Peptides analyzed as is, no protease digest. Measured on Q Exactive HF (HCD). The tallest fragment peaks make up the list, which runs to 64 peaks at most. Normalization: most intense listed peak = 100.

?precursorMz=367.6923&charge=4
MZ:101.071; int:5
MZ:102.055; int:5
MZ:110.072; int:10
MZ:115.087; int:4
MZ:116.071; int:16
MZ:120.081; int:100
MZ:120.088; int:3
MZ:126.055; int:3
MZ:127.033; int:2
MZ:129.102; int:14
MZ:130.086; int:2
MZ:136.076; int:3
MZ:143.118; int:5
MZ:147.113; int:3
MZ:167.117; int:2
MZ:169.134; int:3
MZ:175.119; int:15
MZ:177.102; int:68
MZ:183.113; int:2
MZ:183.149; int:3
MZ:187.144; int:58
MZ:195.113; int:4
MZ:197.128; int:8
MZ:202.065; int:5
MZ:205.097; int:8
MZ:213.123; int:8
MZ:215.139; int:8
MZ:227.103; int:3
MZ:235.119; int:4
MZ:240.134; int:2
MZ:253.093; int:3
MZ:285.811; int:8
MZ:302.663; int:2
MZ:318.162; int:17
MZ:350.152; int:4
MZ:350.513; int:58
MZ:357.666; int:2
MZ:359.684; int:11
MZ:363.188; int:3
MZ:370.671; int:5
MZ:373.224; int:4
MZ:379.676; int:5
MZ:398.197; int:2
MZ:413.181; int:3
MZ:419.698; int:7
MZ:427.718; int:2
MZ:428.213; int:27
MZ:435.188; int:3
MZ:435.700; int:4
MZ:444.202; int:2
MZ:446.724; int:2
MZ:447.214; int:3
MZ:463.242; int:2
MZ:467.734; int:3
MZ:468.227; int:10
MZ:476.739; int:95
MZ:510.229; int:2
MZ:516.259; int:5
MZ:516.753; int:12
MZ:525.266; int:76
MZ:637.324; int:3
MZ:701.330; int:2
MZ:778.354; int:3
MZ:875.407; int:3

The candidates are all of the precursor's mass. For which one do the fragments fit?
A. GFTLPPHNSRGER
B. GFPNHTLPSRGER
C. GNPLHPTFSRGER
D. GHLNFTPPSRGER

Option A: GFTLPPHNSRGER. b and y ion matches: 10 for A, 3 for B, 2 for C and 3 for D.

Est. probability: 99%
Interpreted peaks:
- imm. E, 102.055
- imm. H, 110.072
- imm. F, 120.081
- internal PP-CO, 167.117
- y1, 175.119
- a2, 177.102
- internal TL-CO, 187.144
- internal PP, 195.113
- internal TL-H2O, 197.128
- b2, 205.097
- internal TL, 215.139
- internal PH, 235.119
- y7+++, 285.811
- y5++, 302.663
- y8+++, 318.162
- y9+++, 350.513
- y6++, 359.684
- precursor-H2O++++, 363.188
- y7-NH3++, 419.698
- y7++, 428.213
- y8-H2O++, 467.734
- y8-NH3++, 468.227
- y8++, 476.739
- y9-H2O++, 516.259
- y9-NH3++, 516.753
- y9++, 525.266
- y6-NH3, 701.330